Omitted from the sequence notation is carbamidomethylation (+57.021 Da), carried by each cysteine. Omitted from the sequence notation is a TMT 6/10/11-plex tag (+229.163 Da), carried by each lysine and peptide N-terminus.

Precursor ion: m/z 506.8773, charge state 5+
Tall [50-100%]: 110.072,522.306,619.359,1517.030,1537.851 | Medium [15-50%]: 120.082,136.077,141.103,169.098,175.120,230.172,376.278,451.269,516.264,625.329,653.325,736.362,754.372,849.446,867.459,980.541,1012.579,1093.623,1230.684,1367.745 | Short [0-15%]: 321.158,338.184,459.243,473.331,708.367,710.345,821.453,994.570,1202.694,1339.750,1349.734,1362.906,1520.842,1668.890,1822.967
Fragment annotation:
110.072 Imm-H
136.077 Imm-Y
141.103 int AP-28
169.098 int AP
175.120 y1
230.172 cleaved tag
321.158 y2-17
338.184 y2
451.269 y3
459.243 b2
516.264 b3
522.306 y4
619.359 y5
625.329 a4
653.325 b4
736.362 b5-18
754.372 b5
849.446 b6-18
867.459 b6
980.541 b7
1093.623 b8
1202.694 a9
1230.684 b9
1339.750 a10
1349.734 b10-18
1367.745 b10
1537.851 b12
1668.890 b13
1822.967 b15-18
Peptide matches:
#1 NDGHTLLIHHIGMATAPALYR	confident, 99%
Modified residues: only the fixed ones
Chemical formula: C110[13C]4H181N32[15N]O30S
Error: +0.9 ppm
Matched intensity: 79%
Cleavages seen: 16 of 20
Source protein: Probable extra-cytoplasmic solute receptor (H16_A0198, Q0KF71)
Location: 87-107
Order not shown by the fragments: N1-D2, I11-G12, A14-A16

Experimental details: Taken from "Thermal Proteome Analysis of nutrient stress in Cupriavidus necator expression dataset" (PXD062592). Sampled organism(s): Cupriavidus necator H16. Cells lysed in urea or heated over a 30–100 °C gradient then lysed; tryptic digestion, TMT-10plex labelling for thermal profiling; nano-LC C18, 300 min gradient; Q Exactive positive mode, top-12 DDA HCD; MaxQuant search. Sample conditions: strain: H16; material: cells. Proteolysis: trypsin. The measurements were made on Q Exactive. Where isotope peaks gave a fragment's charge, it was converted to its singly charged m/z.